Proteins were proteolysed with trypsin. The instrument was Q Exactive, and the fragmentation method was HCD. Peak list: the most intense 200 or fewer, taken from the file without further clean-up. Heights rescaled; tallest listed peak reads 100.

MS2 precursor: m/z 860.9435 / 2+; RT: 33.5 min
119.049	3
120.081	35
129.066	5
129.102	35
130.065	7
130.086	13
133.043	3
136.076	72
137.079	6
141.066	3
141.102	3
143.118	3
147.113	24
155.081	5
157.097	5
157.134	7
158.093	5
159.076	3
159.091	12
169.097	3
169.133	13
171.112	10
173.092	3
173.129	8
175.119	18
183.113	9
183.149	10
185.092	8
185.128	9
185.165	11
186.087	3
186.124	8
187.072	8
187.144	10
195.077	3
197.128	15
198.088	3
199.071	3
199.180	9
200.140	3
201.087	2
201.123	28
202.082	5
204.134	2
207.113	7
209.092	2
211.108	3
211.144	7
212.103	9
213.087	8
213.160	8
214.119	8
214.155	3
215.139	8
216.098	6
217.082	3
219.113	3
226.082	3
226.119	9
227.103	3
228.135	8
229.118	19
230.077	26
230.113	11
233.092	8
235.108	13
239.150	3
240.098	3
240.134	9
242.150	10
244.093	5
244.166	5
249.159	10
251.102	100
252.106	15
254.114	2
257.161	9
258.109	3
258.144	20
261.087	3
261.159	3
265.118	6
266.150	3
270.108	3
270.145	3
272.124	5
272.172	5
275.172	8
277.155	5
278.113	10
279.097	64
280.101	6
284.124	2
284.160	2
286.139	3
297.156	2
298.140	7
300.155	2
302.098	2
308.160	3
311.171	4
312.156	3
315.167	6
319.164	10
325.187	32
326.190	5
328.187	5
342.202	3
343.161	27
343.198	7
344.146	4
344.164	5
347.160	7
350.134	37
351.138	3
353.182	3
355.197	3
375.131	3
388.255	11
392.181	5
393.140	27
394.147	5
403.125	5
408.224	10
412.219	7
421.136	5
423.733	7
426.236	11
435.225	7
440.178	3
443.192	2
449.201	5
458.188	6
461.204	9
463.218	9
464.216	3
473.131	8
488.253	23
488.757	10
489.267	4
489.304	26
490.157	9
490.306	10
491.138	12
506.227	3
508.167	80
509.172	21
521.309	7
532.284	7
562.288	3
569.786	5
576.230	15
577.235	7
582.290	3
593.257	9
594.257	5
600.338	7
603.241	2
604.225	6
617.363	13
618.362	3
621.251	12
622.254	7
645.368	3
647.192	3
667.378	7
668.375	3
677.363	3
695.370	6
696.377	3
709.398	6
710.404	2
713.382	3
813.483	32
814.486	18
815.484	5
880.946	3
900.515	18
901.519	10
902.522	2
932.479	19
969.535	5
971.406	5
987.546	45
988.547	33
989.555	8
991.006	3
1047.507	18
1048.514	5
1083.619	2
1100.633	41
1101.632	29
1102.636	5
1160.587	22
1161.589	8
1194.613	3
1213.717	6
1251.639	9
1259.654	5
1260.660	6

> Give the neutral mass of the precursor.
1719.872 Da. Working: subtract the proton mass 1.00728 from the m/z, then multiply by 2.

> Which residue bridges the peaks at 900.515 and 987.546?
The difference is 87.031, which corresponds to serine (S), residue mass 87.032.

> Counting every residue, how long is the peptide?
Peptide length = 15 residues.

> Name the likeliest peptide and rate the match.
DYNDIISSPVQTLQK 99%

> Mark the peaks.
y1+ (147.113), y2+ (275.172), y3+ (388.255), y4+ (489.304), y5+ (617.363), y7+ (813.483), y8+ (900.515), y9+ (987.546), y10+ (1100.633), y11+ (1213.717), b2+ (279.097), b3+ (393.140), b4+ (508.167), b5+ (621.251), y1-H2O+ (129.102), y1-NH3+ (130.086), y2-H2O+ (257.161), y2-NH3+ (258.144), y5-NH3+ (600.338), y9-H2O+ (969.535), y13-NH3++ (713.382), b2-H2O+ (261.087), b3-H2O+ (375.131), b4-H2O+ (490.157), b4-NH3+ (491.138), b5-H2O+ (603.241), b5-NH3+ (604.225), a2+ (251.102), a5+ (593.257), internal-SP-CO (157.097), internal-PV-CO (169.133), internal-IS-CO (173.129), internal-IS-H2O (183.113), internal-SP (185.092), internal-TL-CO (187.144), internal-PV (197.128), internal-VQ-CO (200.140), internal-IS (201.123), internal-ND-CO (202.082), internal-QT-H2O (212.103), internal-LQ-CO (214.155), internal-TL (215.139), internal-VQ (228.135), internal-DI (229.118), internal-ND (230.077), internal-QT (230.113), internal-LQ (242.150), internal-SSP-H2O (254.114), internal-SPV-H2O (266.150), internal-SSP (272.124), internal-YN (278.113), internal-SPV (284.160), internal-PVQ (325.187), internal-DII (342.202), internal-NDI (343.161), internal-QTL (343.198), internal-SPVQ (412.219), internal-PVQT (426.236), internal-YNDI (506.227), internal-PVQTLQ (667.378), imm. Y (136.076), imm. Y isotope (137.079), a2+ isotope (252.106), b2+ isotope (280.101), internal-PVQ isotope (326.190), internal-NDI isotope (344.164), b3+ isotope (394.147), y4+ isotope (490.306), b4+ isotope (509.172), a5+ isotope (594.257), y5+ isotope (618.362), b5+ isotope (622.254), internal-PVQTLQ isotope (668.375), y7+ isotope (814.486), y7+ 2nd isotope (815.484), y8+ isotope (901.519), y8+ 2nd isotope (902.522), y9+ isotope (988.547), y9+ 2nd isotope (989.555), y10+ isotope (1101.632), y10+ 2nd isotope (1102.636)

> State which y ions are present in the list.
y1, y2, y3, y4, y5, y7, y8, y9, y10 and y11.

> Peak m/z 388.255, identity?
The signal at m/z 388.255 corresponds to y3+, namely the last 3 residues (LQK), charge 1+.